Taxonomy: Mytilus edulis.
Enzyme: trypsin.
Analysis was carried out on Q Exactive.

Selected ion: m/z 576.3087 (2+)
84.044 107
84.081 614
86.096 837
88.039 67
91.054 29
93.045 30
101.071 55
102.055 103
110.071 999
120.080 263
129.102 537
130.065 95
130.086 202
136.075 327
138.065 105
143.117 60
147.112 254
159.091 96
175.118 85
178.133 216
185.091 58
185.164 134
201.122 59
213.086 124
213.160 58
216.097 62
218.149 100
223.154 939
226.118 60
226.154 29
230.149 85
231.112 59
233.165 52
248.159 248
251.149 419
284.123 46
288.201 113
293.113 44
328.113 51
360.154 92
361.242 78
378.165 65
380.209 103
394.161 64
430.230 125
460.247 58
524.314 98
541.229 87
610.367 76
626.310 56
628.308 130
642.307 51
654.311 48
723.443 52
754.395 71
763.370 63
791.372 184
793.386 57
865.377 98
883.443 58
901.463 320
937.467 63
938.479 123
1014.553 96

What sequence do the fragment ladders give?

Precursor record: m/z 576.3087 | charge 2+ | neutral mass 1150.603 Da.

The y ions, taken from the C-terminus, build up from water plus a proton (19.018):
y1 147.112: +128.094 = K
y2 248.159: +101.047 = T
y3 361.242: +113.083 = L/I
y4 524.314: +163.072 = Y
y6 754.395: +230.081 = possibly E + T (order not shown)
y7 901.463: +147.068 = F
y8 1014.553: +113.090 = L/I
From the last y ion to the intact peptide (MH+): 137.06 = H

From the N-terminus, the b series, with one proton (1.007) as its origin:
b2 251.149: +250.142 = possibly H + L/I (order not shown)
b(n) 628.308: +377.159 = residues left unassigned
b(n) 791.372: +163.064 = Y
Step from the final b ion to the whole peptide (MH+ - H2O): 342.23 = residues left unassigned

Partial sequence: HLF[230.081]YLTK. L stands for leucine or isoleucine, which have the same mass.

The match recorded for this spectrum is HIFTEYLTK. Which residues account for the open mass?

230.081 Da is TE, whose residues add up to 230.090.
Its calculated mass is 1150.602 Da, and the precursor gives 1150.603.

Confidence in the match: 99%
Peaks accounted for: 84.044 imm. E-18; 84.081 imm. K-17; 86.096 imm. L/I; 102.055 imm. E; 110.071 imm. H; 120.080 imm. F; 129.102 y1-18; 130.086 y1-17; 136.075 imm. Y; 147.112 y1; 223.154 a2; 230.149 y2-18; 248.159 y2; 251.149 b2; 293.113 internal-EY; 360.154 internal-FTE-18; 361.242 y3; 378.165 internal-FTE; 380.209 b3-18; 394.161 internal-TEY; 524.314 y4; 541.229 internal-FTEY; 628.308 b5; 754.395 y6; 763.370 a6; 791.372 b6; 883.443 y7-18; 901.463 y7; 1014.553 y8